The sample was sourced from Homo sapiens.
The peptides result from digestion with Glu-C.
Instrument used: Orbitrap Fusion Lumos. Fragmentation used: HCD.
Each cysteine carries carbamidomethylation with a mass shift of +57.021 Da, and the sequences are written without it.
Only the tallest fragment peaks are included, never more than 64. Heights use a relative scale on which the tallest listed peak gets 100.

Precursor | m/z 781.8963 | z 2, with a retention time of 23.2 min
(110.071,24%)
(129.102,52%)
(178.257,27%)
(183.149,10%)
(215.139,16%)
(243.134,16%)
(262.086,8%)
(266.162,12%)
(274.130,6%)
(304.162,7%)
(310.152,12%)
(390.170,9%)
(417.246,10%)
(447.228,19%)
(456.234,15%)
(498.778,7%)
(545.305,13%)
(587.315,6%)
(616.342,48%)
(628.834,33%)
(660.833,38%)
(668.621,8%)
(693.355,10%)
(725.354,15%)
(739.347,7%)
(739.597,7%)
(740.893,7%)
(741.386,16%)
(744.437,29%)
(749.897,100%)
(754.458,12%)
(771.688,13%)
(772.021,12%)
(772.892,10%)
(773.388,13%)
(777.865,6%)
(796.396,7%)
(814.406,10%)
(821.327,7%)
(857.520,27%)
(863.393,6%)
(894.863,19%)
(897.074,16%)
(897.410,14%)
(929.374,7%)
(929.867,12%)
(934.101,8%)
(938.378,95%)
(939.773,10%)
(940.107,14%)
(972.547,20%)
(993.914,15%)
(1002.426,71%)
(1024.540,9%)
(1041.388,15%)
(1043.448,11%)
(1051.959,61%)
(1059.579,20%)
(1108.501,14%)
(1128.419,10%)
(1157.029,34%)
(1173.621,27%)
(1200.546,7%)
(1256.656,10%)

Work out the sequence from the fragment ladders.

A neutral mass of 1561.778 Da follows from the precursor at m/z 781.8963 with charge 2+.

The y-ion series, read from the C-terminus, with a start of 19.018 (water plus a proton):
y2 304.162: +285.144 = perhaps E + R, or V + W (order unknown)
y3 417.246: +113.084 = L/I
y4 545.305: +128.059 = Q
y5 616.342: +71.037 = A
y6 744.437: +128.095 = K
y7 857.520: +113.083 = L/I
y8 972.547: +115.027 = D
y9 1059.579: +87.032 = S
y10 1173.621: +114.042 = N
The whole peptide (MH+) lies 389.16 above the last y ion, matching a gap, left open

b series read N-terminus first; origin at a proton (1.007):
b2 243.134: +242.127 = perhaps E + L/I, or K + N (order unknown)
b3 390.170: +147.036 = M(+15.99)

Together the steps give <gap 242.127>M[Oxidation]NSDLKAQL<gap 285.144>, with each open stretch written as its mass. Mass does not tell L from I, so L stands for either.

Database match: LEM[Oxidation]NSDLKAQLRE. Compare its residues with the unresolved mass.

LE weighs 242.127, for the gap of 242.127.
RE weighs 285.144, for the gap of 285.144.
The peptide's calculated mass is 1561.777 Da.

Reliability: very high, 99%
Ion assignments: 215.14 = a2, 243.13 = b2, 304.16 = y2, 390.17 = b3, 417.25 = y3, 545.31 = y4, 587.32 = y10++, 616.34 = y5, 628.83 = y11-CH4SO++, 660.83 = y11++, 693.36 = y12-CH4SO++, 725.35 = y12++, 744.44 = y6, 749.90 = precursor-CH4SO++, 772.89 = precursor-H2O++, 773.39 = precursor-NH3++, 857.52 = y7, 972.55 = y8, 1059.58 = y9, 1173.62 = y10, 1256.66 = y11-CH4SO